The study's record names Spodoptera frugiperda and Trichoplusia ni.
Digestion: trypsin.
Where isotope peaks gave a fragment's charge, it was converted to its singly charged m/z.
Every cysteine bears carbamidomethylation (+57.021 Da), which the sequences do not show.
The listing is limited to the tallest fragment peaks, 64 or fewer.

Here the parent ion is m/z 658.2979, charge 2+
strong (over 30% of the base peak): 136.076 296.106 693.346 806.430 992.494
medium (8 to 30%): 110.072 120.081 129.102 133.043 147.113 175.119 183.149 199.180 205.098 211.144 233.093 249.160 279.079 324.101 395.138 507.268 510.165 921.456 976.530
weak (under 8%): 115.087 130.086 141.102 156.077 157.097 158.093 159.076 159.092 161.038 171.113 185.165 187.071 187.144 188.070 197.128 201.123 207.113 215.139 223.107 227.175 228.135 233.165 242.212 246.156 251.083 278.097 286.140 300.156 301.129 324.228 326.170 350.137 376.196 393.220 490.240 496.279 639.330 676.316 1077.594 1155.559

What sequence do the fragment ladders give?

The precursor's neutral mass is 1314.581 Da, given m/z 658.2979 and charge 2+.

y ions in order from the C-terminus, measured from water plus a proton (19.018):
y1 175.119: +156.101 = R
y2 246.156: +71.037 = A
y3 393.220: +147.064 = F
y4 507.268: +114.048 = N
y5 693.346: +186.078 = W
y6 806.430: +113.084 = L/I
y7 921.456: +115.026 = D
y8 992.494: +71.038 = A
y9 1155.559: +163.065 = Y
MH+ minus the last y ion: 160.03 = C(+57.02)

The b ions, taken from the N-terminus, build up from a proton (1.007):
b2 324.101: +323.094 = maybe C(+57.02) + Y; order not shown
b3 395.138: +71.037 = A
b4 510.165: +115.027 = D

The matching sequence is CYADIWNFAR, which has a calculated mass of 1314.582 Da. These steps cannot tell L from I.

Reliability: 0.99
Explained peaks: 120.081 [imm F], 133.043 [a1], 136.076 [imm Y], 158.093 [y1-NH3], 159.076 [int. AD-CO], 159.092 [imm W], 175.119 [y1], 187.071 [int. AD], 246.156 [y2], 296.106 [a2], 300.156 [int. ADI], 301.129 [int. WN], 324.101 [b2], 350.137 [int. YAD], 376.196 [y3-NH3], 393.220 [y3], 395.138 [b3], 490.240 [y4-NH3], 507.268 [y4], 510.165 [b4], 676.316 [y5-NH3], 693.346 [y5], 806.430 [y6], 921.456 [y7], 992.494 [y8], 1155.559 [y9]